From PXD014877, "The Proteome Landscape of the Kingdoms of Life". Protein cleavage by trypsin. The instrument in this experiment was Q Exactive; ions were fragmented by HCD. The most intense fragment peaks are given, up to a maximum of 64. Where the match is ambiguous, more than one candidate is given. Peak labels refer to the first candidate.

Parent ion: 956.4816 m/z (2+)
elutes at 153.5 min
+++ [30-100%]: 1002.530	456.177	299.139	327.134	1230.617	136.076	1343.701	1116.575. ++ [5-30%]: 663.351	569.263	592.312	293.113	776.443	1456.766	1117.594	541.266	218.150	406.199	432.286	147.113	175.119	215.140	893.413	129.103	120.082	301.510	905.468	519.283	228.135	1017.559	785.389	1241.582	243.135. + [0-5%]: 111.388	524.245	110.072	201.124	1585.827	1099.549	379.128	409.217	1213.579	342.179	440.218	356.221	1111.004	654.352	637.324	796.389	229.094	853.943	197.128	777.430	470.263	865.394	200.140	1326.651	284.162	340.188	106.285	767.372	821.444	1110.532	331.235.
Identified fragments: 147.113 [y1], 218.150 [y2], 331.235 [y3], 432.286 [y4], 592.312 [y5], 663.351 [y6], 1002.530 [y9], 1116.575 [y10], 1230.617 [y11], 1343.701 [y12], 1585.827 [y14], 327.134 [b2], 456.177 [b3], 569.263 [b4], 796.389 [b6], 129.103 [y1-H2O], 200.140 [y2-H2O], 201.124 [y2-NH3], 1099.549 [y10-NH3], 1213.579 [y11-NH3], 893.413 [b7-NH3], 299.139 [a2], 541.266 [a4], 197.128 [int. TL-H2O], 215.140 [int. TL], 228.135 [int. LN], 229.094 [int. NN], 243.135 [int. EI], 293.113 [int. YE], 340.188 [int. PEL], 342.179 [int. LNN], 356.221 [int. EIL], 406.199 [int. YEI], 470.263 [int. EILN], 519.283 [int. YEIL], 136.076 [Y immonium]
Candidate peptides:
1) YYEILNNPELAC[Carbamidomethyl]TLAK - 0.99
Molecular formula: C86H134N20O27S; Monoisotopic mass: 1910.9448 Da; Error: +2.0 ppm; Bonds covered: 12 of 15; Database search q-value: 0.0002; Neutral mass: 1910.949 Da; Specificity: one end was not made by the enzyme; Order not fixed by the main ion series: P8-L10